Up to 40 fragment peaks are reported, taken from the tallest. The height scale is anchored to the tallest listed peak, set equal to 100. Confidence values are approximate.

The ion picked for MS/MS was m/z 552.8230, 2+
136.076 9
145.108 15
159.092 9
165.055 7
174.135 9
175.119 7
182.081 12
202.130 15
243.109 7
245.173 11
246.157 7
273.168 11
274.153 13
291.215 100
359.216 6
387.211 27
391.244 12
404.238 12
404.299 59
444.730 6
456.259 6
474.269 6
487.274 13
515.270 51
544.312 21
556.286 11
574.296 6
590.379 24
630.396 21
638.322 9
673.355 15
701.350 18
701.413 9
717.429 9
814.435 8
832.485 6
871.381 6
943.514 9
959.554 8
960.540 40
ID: (itraq4)-GANQWIK(itraq4)
Confidence in the match: firm
Calculated mass: 1103.6331 Da
Precursor mass error: -1.5 ppm
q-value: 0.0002
From protein: Pyruvate dehydrogenase E1 component subunit alpha, somatic form, mitochondrial (Pdha1, P35486)
Residues the ladder does not order: none
Assigned peaks: tag ion at 145.108, immonium W at 159.092, a1 at 174.135, b1 at 202.130, NQ internal at 243.109, a2 at 245.173, b2 at 273.168, y1 at 291.215, a3 at 359.216, b3 at 387.211, y2 at 404.299, a4 at 487.274, b4 at 515.270, parent-NH3++ at 544.312, y3 at 590.379, a5 at 673.355, b5 at 701.350, y4-NH3 at 701.413, b6 at 814.435, y5 at 832.485

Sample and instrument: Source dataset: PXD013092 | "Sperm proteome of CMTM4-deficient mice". organism=Mus musculus. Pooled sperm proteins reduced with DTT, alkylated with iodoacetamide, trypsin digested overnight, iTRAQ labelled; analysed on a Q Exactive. Recorded for this sample: material: sperm; itraq mix: Cmtm4 knockout and wild type. Protease: trypsin. Instrument of acquisition: Q Exactive.